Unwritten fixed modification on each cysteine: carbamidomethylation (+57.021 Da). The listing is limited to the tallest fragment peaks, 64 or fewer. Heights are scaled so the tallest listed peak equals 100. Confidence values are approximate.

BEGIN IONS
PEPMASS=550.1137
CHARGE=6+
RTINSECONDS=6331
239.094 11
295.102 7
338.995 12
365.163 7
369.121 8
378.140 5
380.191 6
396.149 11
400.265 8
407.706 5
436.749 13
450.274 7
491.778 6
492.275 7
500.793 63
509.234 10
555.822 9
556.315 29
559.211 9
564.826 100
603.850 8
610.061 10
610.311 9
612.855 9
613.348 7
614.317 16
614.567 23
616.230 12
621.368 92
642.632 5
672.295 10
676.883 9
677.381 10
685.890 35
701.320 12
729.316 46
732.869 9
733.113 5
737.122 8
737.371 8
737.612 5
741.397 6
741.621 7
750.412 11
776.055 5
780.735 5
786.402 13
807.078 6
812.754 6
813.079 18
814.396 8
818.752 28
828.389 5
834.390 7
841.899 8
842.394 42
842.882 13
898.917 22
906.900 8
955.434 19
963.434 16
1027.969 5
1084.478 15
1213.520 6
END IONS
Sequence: LGYEEHIPGQTRDWNEELQTTRELPRK (prob. 0.90)
PTMs: none
Chemical formula: C143H223N43O47
Precursor error: +0.1 ppm
Backbone bonds with an ion: 11 of 26
Observed mass: 3294.639 Da
Order taken from the database: L1-H6, G9-W14, T21-L24, P25-K27
Fragment ions:
y3	400.265
y7 2+	450.274
y8 2+	500.793
y9 2+	564.826
y10 2+	621.368
y11 2+	685.890
y12 2+	750.412
y19 3+	786.402
y20 3+	818.752
b6	729.316
b6 2+	365.163
b7	842.394
b14 2+	841.899
b15 2+	898.917
b16 2+	963.434
b16 3+	642.632
b17 2+	1027.969
y9-H2O 2+	555.822
y9-NH3 2+	556.315
y10-NH3 2+	612.855
y11-H2O 2+	676.883
y11-NH3 2+	677.381
y12-H2O 2+	741.397
a6	701.320
EEH-H2O internal	378.140
EHI internal	380.191
EEH internal	396.149
EEHI internal	509.234
YEEH internal	559.211

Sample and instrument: Species listed for the study: Homo sapiens and Mus musculus. Protease for the digest: trypsin. Spectra from Q Exactive.